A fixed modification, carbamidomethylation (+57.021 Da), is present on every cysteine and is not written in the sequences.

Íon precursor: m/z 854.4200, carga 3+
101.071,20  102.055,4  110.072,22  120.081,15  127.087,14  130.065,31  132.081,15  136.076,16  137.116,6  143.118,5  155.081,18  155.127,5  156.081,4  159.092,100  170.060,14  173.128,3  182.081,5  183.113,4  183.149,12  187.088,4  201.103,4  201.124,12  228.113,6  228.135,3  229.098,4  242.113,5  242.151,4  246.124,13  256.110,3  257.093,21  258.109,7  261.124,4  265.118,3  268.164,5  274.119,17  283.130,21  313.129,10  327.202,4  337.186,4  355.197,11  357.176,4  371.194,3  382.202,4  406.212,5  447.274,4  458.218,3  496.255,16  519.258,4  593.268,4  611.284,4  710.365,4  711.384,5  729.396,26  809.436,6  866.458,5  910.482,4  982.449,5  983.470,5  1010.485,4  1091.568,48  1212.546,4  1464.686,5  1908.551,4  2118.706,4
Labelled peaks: 182.081 = y1; 283.130 = y2; 382.202 = y3; 519.258 = y4; 729.396 = y6; 866.458 = y7; 1091.568 = y9; 1010.485 = y17^2+; 274.119 = b2; 265.118 = y2-18; 711.384 = y6-18; 256.110 = b2-18; 313.129 = b3-18; 246.124 = a2; 127.087 = internal GP-28; 155.081 = internal GP; 173.128 = internal LS-28; 183.113 = internal LS-18; 201.124 = internal LS; 242.113 = internal SGP; 242.151 = internal LQ; 258.109 = internal QE; 355.197 = internal SGPL; 357.176 = internal QEV; 371.194 = internal LQE; 447.274 = internal PLHV; 101.071 = imm. Q; 102.055 = imm. E; 110.072 = imm. H; 136.076 = imm. Y; 159.092 = imm. W
Possible identities:
* WSGPLSLQEVDEQPQHPLHVTY selected as M+1 [90%]
Formula: C116H170N30O36; Share of listed intensity explained: 64%; Bonds covered: 9 of 21; Organism: Homo sapiens; Measured neutral mass: 2560.238 Da (M+1 peak)

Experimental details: organism=Homo sapiens. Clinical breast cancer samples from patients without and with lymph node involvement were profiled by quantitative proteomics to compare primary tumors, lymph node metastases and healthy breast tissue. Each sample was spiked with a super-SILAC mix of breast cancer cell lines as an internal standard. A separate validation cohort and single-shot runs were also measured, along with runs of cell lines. Precursor fragmentation: HCD.